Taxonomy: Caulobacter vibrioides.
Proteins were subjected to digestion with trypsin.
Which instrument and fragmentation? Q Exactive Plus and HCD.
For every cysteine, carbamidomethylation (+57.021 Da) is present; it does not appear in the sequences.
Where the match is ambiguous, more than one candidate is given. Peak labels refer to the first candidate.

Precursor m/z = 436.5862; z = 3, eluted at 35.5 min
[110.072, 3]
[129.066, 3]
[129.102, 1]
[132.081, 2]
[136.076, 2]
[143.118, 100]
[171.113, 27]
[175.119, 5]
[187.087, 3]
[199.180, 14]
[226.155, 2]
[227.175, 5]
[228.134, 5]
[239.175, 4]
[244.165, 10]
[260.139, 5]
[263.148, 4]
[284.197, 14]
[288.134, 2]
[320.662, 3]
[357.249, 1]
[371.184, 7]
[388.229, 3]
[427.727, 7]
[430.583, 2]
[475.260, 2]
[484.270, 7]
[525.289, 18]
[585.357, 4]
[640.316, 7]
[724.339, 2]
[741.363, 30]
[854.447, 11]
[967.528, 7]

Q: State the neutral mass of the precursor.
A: 1306.737 Da [(m/z − 1.00728) × 3].

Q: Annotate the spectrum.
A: 143.12 is a2, 741.36 is y6, 171.11 is b2, 525.29 is y4, 284.20 is internal-IGI, 199.18 is internal-IL-CO, 854.45 is y7, 484.27 is y8²⁺, 640.32 is y5, 427.73 is y7²⁺, 371.18 is y6²⁺, 967.53 is y8, 228.13 is b3, 175.12 is y1, 227.18 is internal-IL, 263.15 is y4²⁺, 388.23 is y3, 110.07 is H immonium, 320.66 is y5²⁺, 430.58 is precursor-H2O³⁺, 475.26 is y8-H2O²⁺, 724.34 is y6-NH3

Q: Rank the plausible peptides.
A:
1. GIGILITDHNVR, 0.99